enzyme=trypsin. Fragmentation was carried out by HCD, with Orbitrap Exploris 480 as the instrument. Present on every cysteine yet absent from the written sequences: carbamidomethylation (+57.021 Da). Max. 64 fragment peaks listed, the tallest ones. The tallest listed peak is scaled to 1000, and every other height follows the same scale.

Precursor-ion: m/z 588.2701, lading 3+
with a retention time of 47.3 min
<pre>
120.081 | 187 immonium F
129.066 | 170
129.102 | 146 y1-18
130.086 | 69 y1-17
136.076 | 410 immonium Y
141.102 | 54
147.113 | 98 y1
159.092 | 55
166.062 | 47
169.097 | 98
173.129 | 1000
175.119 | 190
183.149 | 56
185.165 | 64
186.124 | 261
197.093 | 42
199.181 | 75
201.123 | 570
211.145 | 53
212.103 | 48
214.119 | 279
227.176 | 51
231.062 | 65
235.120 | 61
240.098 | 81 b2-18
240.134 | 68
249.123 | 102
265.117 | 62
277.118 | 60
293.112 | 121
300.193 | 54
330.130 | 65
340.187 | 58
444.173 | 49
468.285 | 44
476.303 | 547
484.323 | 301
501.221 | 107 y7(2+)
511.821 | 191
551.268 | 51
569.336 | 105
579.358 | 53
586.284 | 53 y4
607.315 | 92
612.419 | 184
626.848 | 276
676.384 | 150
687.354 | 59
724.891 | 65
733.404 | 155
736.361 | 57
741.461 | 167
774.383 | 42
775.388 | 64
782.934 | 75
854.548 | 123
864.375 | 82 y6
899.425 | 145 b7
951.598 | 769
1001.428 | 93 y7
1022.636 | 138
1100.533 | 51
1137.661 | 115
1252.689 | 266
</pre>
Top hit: EQYEVIHYDFYEK, 0.90
Mods: none
Elemental formula: C83H111N17O26
Error: -0.1 ppm
Bonds covered: 4 of 12
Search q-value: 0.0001
Precursor neutral mass: 1761.788 Da
Residues the ladder does not order: E1-I6, Y8-D9, F10-E12